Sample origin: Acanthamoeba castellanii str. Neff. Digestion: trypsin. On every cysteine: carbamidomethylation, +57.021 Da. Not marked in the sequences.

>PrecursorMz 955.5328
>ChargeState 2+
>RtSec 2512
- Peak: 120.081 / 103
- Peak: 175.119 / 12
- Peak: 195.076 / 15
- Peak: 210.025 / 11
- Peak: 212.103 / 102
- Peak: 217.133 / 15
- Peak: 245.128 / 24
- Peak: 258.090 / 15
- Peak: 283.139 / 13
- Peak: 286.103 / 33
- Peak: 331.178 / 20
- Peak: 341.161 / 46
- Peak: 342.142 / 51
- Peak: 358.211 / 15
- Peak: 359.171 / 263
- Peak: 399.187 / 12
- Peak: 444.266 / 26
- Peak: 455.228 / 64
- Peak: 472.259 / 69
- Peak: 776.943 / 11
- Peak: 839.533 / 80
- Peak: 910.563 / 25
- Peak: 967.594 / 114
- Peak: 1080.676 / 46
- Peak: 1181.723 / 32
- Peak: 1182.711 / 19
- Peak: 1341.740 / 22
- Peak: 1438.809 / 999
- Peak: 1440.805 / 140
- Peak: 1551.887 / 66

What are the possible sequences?
NPFLPCTLGAPLIEVLR (confident)

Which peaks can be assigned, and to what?
120.081 (imm. F), 175.119 (y1), 195.076 (b2-NH3), 212.103 (b2), 217.133 (internal PF-CO), 245.128 (internal PF), 258.090 (internal PC), 331.178 (a3), 341.161 (b3-H2O), 342.142 (b3-NH3), 358.211 (internal PFL), 359.171 (b3), 455.228 (b4-NH3), 472.259 (b4), 839.533 (y7), 910.563 (y8), 967.594 (y9), 1080.676 (y10), 1181.723 (y11), 1341.740 (y12), 1438.809 (y13), 1551.887 (y14)

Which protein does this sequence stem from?
CBS domain containing protein (ACA1_325450, L8HB64), residues 114 to 130.

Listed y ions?
y1, y7, y8, y9, y10, y11, y12, y13 and y14.

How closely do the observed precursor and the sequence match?
The theoretical m/z is 955.5320, which gives an error of +0.8 ppm.

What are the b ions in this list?
b2, b3 and b4.